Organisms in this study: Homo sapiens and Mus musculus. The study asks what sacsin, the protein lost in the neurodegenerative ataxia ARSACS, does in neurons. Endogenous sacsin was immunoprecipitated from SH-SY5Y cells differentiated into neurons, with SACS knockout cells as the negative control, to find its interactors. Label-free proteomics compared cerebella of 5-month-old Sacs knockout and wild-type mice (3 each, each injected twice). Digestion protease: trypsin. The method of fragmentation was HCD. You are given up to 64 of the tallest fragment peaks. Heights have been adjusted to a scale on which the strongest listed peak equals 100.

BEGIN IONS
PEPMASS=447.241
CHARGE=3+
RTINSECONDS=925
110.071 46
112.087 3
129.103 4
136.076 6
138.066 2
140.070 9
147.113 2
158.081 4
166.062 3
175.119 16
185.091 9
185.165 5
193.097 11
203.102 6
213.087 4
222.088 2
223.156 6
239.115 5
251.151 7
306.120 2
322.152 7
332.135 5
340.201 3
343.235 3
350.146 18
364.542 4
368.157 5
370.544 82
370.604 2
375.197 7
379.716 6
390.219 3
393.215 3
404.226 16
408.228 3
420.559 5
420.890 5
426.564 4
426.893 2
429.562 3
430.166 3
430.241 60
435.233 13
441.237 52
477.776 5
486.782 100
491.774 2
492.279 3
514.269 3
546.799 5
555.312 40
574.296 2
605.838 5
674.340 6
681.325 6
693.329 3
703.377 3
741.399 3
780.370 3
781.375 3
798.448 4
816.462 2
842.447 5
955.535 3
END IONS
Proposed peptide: ETHLTNLRAER (prob. 99%)
Modifications: none | Elemental formula: C55H94N20O19 | Calculated mass: 1338.7004 Da | Intensity explained: 76% | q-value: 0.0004
Ions assigned:
Imm-H	110.071
Imm-R-NH3	112.087
y1	175.119
a2	203.102
b2-H2O	213.087
HL-CO internal	223.156
TH internal	239.115
HL internal	251.151
b3-H2O	350.146
b3	368.157
y9³⁺	370.544
y3	375.197
y6²⁺	379.716
y10³⁺	404.226
y7²⁺	430.241
parent-H2O³⁺	441.237
y8-H2O²⁺	477.776
y8²⁺	486.782
y4-NH3	514.269
y9-NH3²⁺	546.799
y9²⁺	555.312
b10-H2O²⁺	574.296
y10²⁺	605.838
y6-NH3	741.399
y7-NH3	842.447
y8-NH3	955.535